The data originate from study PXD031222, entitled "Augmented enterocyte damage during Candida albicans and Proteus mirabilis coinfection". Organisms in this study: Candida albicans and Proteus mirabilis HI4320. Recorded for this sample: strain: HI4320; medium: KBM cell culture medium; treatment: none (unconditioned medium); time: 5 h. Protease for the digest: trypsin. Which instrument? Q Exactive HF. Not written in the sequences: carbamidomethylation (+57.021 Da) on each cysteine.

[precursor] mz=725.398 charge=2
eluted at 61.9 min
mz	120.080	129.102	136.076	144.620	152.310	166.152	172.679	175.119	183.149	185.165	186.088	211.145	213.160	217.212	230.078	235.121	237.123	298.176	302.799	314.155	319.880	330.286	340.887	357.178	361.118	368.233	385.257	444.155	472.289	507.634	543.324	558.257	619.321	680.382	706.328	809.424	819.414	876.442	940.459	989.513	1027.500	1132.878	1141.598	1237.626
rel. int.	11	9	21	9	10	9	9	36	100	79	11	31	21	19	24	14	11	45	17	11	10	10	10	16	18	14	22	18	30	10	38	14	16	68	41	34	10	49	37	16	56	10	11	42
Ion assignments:
175.12 y1
183.15 internal PL-CO
185.17 a2
211.15 internal PL
213.16 b2
298.18 internal PLS
368.23 y3-NH3
385.26 y3
472.29 y4
543.32 y5
558.26 internal PLSME
619.32 y11++
680.38 y6
809.42 y7
940.46 y8
1027.50 y9
1237.63 y11
Putative IDs:
* LVPLSMEHASPLR (prob. 0.99)
Formula: C64H108N18O18S
Explained intensity: 62%
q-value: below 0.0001
Protein: Acetyltransferase (PMI1030, B4ETK2)
Neutral mass: 1448.781 Da
Order taken from the database: L1-V2, P3-L4, P11-L12
Probably mixed in: NDMTIGIGAGQMSR/2 at m/z 725.84, with b2 230.08, b3 361.12, y7 706.33, y8 819.41, y10 989.51